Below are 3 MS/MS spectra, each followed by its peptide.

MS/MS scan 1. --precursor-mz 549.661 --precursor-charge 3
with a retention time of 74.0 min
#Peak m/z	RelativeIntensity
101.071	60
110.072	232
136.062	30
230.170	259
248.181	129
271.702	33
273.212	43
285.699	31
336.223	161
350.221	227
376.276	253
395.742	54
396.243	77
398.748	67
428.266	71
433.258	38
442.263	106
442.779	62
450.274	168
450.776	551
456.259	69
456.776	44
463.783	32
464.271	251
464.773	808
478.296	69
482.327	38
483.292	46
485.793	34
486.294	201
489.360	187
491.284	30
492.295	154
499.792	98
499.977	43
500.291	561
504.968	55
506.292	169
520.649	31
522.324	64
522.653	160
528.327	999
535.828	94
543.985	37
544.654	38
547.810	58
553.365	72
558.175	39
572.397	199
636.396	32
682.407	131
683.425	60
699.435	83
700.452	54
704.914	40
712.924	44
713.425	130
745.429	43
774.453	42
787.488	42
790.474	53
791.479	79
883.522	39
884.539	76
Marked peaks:
| m/z | ion |
|---|---|
| 376.276 | y1 +K[TMT6plex] |
| 489.360 | y2 +L |
| 636.396 | y3 +M[Oxidation] |
| 285.699 | b3^2 +[TMT6plex]-RLA |
| 699.435 | b4 +E |
| 350.221 | b4^2 |
| 398.748 | b5^2 +P |
| 883.522 | b6 +S |
| 442.263 | b6^2 |
| 506.292 | b7^2 +Q |
| 572.397 | y3-CH4SO |
| 700.452 | y4-CH4SO |
| 787.488 | y5-CH4SO |
| 884.539 | y6-CH4SO |
| 482.327 | b2-NH3 |
| 553.365 | b3-NH3 |
| 682.407 | b4-NH3 |
| 433.258 | b6-H2O^2 |
| 528.327 | parent-CH4SO^3 |
| 543.985 | parent-NH3^3 |
| 101.071 | immonium Q |
| 230.170 | tag ion |
Proposed sequence: [TMT6plex]-RLAEPSQM[Oxidation]LK[TMT6plex]
ID confidence: 0.99
PTMs: a TMT 6/10/11-plex tag on the N-terminus, oxidation on M8 and a TMT 6/10/11-plex tag on K10
Organism: Homo sapiens

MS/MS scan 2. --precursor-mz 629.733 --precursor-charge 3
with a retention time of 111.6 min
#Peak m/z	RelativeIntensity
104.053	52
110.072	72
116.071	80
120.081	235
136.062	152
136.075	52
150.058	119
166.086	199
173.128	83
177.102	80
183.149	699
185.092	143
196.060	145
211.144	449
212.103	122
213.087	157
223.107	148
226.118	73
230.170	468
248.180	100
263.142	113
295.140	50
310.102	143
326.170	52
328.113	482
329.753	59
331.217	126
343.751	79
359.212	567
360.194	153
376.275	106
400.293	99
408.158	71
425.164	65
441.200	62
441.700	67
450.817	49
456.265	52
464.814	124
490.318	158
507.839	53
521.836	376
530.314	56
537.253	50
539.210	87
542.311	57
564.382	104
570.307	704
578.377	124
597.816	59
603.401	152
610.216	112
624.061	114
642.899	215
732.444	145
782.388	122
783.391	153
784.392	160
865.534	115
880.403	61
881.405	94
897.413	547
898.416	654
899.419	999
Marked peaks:
| m/z | ion |
|---|---|
| 376.275 | y1 +K[TMT6plex] |
| 490.318 | y2 +N |
| 603.401 | y3 +L |
| 732.444 | y4 +E |
| 343.751 | b2^2 +[TMT6plex]-K[TMT6plex]V |
| 400.293 | b3^2 +L |
| 464.814 | b4^2 +E |
| 521.836 | b5^2 +N |
| 578.377 | b6^2 +I |
| 642.899 | b7^2 +E |
| 624.061 | parent-NH3^3 |
| 230.170 | tag ion |
Proposed sequence: [TMT6plex]-K[TMT6plex]VLENIELNK[TMT6plex]
ID confidence: 0.90
PTMs: a TMT 6/10/11-plex tag on the N-terminus, a TMT 6/10/11-plex tag on K1 and a TMT 6/10/11-plex tag on K10
Organism: Homo sapiens

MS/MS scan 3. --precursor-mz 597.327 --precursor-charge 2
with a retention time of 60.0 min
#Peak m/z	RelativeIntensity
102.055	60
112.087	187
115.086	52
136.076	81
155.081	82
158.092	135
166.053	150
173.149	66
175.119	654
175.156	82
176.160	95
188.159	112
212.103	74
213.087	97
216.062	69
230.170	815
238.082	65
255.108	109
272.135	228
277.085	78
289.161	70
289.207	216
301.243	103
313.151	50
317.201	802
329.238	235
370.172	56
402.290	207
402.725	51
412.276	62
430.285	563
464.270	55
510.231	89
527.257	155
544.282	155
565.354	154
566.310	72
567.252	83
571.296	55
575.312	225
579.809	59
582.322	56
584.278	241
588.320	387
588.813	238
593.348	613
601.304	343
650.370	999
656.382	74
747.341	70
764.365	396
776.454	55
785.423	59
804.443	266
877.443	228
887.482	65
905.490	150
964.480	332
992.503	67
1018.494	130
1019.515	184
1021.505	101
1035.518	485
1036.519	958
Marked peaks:
| m/z | ion |
|---|---|
| 175.119 | y1 +R |
| 289.161 | y2 +N |
| 544.282 | y5 +PGT |
| 601.304 | y6 +G |
| 764.365 | y7 +Y |
| 877.443 | y8 +L |
| 317.201 | b1 +[TMT6plex]-S |
| 430.285 | b2 +L |
| 593.348 | b3 +Y |
| 650.370 | b4 +G |
| 804.443 | b6 +PG |
| 905.490 | b7 +T |
| 158.092 | y1-NH3 |
| 272.135 | y2-NH3 |
| 527.257 | y5-NH3 |
| 584.278 | y6-NH3 |
| 747.341 | y7-NH3 |
| 412.276 | b2-H2O |
| 887.482 | b7-H2O |
| 289.207 | a1 |
| 402.290 | a2 |
| 565.354 | a3 |
| 776.454 | a6 |
| 588.320 | parent-H2O^2 |
| 588.813 | parent-NH3^2 |
| 155.081 | GP internal |
| 212.103 | GPG internal |
| 313.151 | GPGT internal |
| 370.172 | PGTN internal |
| 112.087 | immonium R-NH3 |
| 136.076 | immonium Y |
| 230.170 | tag ion |
Proposed sequence: [TMT6plex]-SLYGPGTNR
ID confidence: 0.99
PTMs: a TMT 6/10/11-plex tag on the N-terminus
Organism: Homo sapiens

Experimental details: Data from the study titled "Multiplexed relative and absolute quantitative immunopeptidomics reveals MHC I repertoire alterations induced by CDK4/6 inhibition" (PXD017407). The sample was obtained from Homo sapiens. The study develops a quantitative immunopeptidomics platform that uses heavy isotope-coded peptide MHC standards and TMT multiplexing to measure MHC class I peptide repertoire changes. Melanoma cell lines were treated with the CDK4/6 inhibitor palbociclib (1 or 10 µM, 72 h) or DMSO, with three biological replicates per condition pooled into TMT 6-plex runs; interferon-gamma stimulation was also profiled. Experimental condition: strain: IPC-298; material: cultured cells; extract: MHC class I immunoprecipitated peptides. Enzyme: trypsin. Mass spectrometer: Q Exactive HF. Fragmentation method: HCD.